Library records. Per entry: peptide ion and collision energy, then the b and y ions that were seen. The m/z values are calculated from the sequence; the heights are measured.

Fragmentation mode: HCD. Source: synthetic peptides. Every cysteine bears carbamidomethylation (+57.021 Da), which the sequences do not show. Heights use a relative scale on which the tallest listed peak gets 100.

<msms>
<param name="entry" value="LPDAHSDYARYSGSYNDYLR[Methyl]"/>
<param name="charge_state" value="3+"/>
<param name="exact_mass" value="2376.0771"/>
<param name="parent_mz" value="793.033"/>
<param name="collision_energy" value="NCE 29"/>
<mz>189.135 211.144 326.171 397.208 465.282 534.267 621.299 717.326 736.326 821.386 878.900 922.416 956.908 990.945 1001.469 1026.464 1083.977 1094.982 1132.504</mz>
<relInt>14 11 14 17 25 19 6 8 17 42 25 100 14 83 11 36 83 3 36</relInt>
<label>"y1+" "b2+" "b3+" "b4+" "y3+" "b5+" "b6+" "b13++" "b7+" "y13++" "y14++" "y15++" "b17++" "y16++" "y8+" "y17++" "y18++" "b19++" "y19++"</label>
</msms>

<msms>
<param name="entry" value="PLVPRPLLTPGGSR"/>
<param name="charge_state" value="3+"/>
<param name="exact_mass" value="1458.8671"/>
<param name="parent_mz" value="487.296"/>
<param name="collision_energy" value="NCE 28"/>
<mz>211.144 237.127 287.651 310.213 376.194 387.255 443.797 473.247 494.321 574.294 575.838 625.372 660.419 681.914 687.378 773.503 886.587 897.515 987.635</mz>
<relInt>40 17 3 10 4 2 4 26 6 5 100 91 2 59 1 2 5 5 5</relInt>
<label>"b2+" "y5++" "y6++" "b3+" "y4+" "b7++" "b8++" "y5+" "b9++" "y6+" "y11++" "y12++" "b6+" "y13++" "y7+" "b7+" "b8+" "y9+" "b9+"</label>
</msms>

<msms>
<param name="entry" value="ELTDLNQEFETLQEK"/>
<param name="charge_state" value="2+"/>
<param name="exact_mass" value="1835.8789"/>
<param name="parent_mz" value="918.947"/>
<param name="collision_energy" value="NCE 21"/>
<mz>147.113 243.134 276.155 344.182 404.214 459.209 517.298 572.293 618.346 633.304 686.336 689.846 747.388 797.883 814.394 854.425 894.457 943.437 1023.499 1090.505 1151.558 1219.548 1265.601 1320.595 1378.685 1433.679 1493.712 1561.738 1594.760</mz>
<relInt>18 23 45 18 82 41 41 50 68 5 23 9 59 95 23 9 77 18 68 9 50 14 100 9 18 9 23 5 14</relInt>
<label>"y1+" "b2+" "y2+" "b3+" "y3+" "b4+" "y4+" "b5+" "y5+" "y10++" "b6+" "y11++" "y6+" "y13++" "b7+" "y14++" "y7+" "b8+" "y8+" "b9+" "y9+" "b10+" "y10+" "b11+" "y11+" "b12+" "y12+" "b13+" "y13+"</label>
</msms>

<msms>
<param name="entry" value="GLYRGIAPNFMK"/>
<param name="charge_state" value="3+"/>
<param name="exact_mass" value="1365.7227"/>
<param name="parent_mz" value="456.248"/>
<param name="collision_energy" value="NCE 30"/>
<mz>147.113 171.113 278.153 318.662 354.181 414.740 425.222 490.277 517.284 539.265 547.299 598.816 636.317 655.358 660.383 707.354 731.420 877.460</mz>
<relInt>31 11 18 44 5 3 19 8 4 22 16 100 85 1 31 19 27 4</relInt>
<label>"y1+" "b2+" "y2+" "y5++" "y6++" "b8++" "y3+" "b4+" "y9++" "y4+" "b5+" "y10++" "y5+" "y11++" "b6+" "y6+" "b7+" "y8+"</label>
</msms>

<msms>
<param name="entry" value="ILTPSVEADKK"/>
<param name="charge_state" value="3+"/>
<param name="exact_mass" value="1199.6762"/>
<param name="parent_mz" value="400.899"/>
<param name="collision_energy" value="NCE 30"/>
<mz>138.108 147.113 227.175 275.208 328.223 388.711 390.235 437.237 461.272 487.761 512.308 590.314 689.383 776.415 873.468</mz>
<relInt>3 15 25 50 10 4 7 100 18 29 4 35 17 45 35</relInt>
<label>"y2++" "y1+" "b2+" "y2+" "b3+" "y7++" "y3+" "y8++" "y4+" "y9++" "b5+" "y5+" "y6+" "y7+" "y8+"</label>
</msms>

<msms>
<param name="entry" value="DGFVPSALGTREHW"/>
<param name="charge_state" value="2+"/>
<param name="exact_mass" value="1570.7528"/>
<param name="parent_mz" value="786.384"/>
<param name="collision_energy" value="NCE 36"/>
<mz>173.056 205.097 320.124 342.156 419.193 449.730 471.199 485.249 528.765 577.291 626.825 627.300 728.347 785.369 898.453 969.490 1056.522 1153.575 1252.643</mz>
<relInt>5 3 64 5 2 1 1 3 4 21 2 2 3 23 14 12 18 100 3</relInt>
<label>"b2+" "y1+" "b3+" "y2+" "b4+" "y7++" "y3+" "y8++" "y9++" "y10++" "y11++" "y4+" "y5+" "y6+" "y7+" "y8+" "y9+" "y10+" "y11+"</label>
</msms>

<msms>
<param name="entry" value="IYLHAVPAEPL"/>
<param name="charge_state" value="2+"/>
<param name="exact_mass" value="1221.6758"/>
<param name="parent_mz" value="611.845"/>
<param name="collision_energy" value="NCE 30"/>
<mz>132.102 229.155 526.287 527.298 546.298 555.303 598.335 697.403 794.456 865.493 994.536</mz>
<relInt>5 100 4 6 2 2 19 38 1 4 16</relInt>
<label>"y1+" "y2+" "y5+" "b4+" "b10++" "y10++" "b5+" "b6+" "b7+" "b8+" "b9+"</label>
</msms>

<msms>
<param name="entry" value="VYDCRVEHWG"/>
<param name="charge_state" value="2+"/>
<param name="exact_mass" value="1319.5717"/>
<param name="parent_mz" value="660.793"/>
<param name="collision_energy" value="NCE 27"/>
<mz>262.119 263.139 378.166 399.178 472.214 529.727 530.237 611.259 623.277 793.366 922.409 943.420 1058.447 1059.468 1221.511</mz>
<relInt>32 6 3 16 28 10 74 27 47 7 48 7 24 100 8</relInt>
<label>"y2+" "b2+" "b3+" "y3+" "y7++" "y8++" "b8++" "y9++" "b9++" "b6+" "b7+" "y7+" "y8+" "b8+" "y9+"</label>
</msms>

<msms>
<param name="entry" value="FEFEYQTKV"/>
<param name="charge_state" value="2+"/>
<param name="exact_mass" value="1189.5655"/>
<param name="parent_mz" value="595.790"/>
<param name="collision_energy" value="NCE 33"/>
<mz>118.086 246.181 277.118 347.229 424.187 457.735 475.287 553.229 638.351 767.393 914.462 1043.504</mz>
<relInt>2 19 100 24 7 1 12 4 32 18 50 12</relInt>
<label>"y1+" "y2+" "b2+" "y3+" "b3+" "y7++" "y4+" "b4+" "y5+" "y6+" "y7+" "y8+"</label>
</msms>

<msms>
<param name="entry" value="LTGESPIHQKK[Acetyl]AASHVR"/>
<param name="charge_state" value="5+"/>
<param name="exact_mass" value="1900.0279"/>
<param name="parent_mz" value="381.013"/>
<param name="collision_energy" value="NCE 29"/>
<mz>175.119 206.127 215.139 274.187 285.161 401.895 405.733 411.246 439.590 469.780 471.941 498.278 500.951 533.809 569.315 602.339 640.353 658.881 707.407 750.923 810.458 938.553 1066.612</mz>
<relInt>39 5 8 21 6 55 23 27 6 9 24 59 42 24 78 87 100 24 25 26 31 26 9</relInt>
<label>"y1+" "y3++" "b2+" "y2+" "y5++" "y10+++" "y7++" "y3+" "y11+++" "y8++" "y12+++" "y4+" "y13+++" "y9++" "y5+" "y10++" "y6+" "y11++" "y12++" "y13++" "y7+" "y8+" "y9+"</label>
</msms>

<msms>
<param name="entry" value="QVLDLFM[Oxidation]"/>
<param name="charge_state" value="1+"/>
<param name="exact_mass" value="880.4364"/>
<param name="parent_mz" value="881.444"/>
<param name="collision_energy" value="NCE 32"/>
<mz>166.053 228.134 313.122 341.218 426.206 456.245 541.233 569.329 654.317</mz>
<relInt>46 36 100 16 18 57 9 13 11</relInt>
<label>"y1+" "b2+" "y2+" "b3+" "y3+" "b4+" "y4+" "b5+" "y5+"</label>
</msms>